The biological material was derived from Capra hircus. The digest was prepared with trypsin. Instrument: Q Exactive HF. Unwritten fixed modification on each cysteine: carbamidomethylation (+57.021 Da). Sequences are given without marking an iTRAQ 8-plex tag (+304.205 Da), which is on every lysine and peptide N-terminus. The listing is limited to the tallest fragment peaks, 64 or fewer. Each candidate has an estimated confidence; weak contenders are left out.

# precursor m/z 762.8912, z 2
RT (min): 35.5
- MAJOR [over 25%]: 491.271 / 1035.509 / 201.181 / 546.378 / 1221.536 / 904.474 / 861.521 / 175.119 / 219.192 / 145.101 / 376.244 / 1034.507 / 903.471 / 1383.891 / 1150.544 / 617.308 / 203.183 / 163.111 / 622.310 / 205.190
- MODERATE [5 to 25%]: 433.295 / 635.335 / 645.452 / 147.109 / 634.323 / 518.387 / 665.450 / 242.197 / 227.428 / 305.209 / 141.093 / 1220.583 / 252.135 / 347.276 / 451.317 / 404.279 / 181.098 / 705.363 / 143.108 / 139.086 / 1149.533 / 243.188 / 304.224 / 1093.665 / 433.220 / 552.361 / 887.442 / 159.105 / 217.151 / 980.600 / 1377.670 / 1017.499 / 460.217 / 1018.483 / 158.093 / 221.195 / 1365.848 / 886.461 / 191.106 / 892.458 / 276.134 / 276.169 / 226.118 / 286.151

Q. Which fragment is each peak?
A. 175.119 y(1) +R, 634.323 y(5), 705.363 y(6) +A, 903.471 y(8) +PT, 1034.507 y(9) +M, 1149.533 y(10) +D, 376.244 b(1) +A, 491.271 b(2) +D, 622.310 b(3) +M, 158.093 y(1)-17, 286.151 y(2)-17, 433.220 y(3)-17, 617.308 y(5)-17, 1017.499 y(9)-17, 460.217 internal PSFQ, 305.209 whole tag

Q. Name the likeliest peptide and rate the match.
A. ADMPTAPSFQR (prob. 99%)

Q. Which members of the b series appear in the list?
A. b1, b2 and b3.

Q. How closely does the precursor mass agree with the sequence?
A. Calculated m/z: 762.8927; error: -2.0 ppm.

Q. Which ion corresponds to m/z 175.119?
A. Peak at m/z 175.119, assigned y(1): the last residue (R), charge 1+.

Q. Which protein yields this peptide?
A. Tensin 3 (TNS3, A0A452GB96), residues 1008 to 1018; the same sequence is also encoded elsewhere (other genes: 1).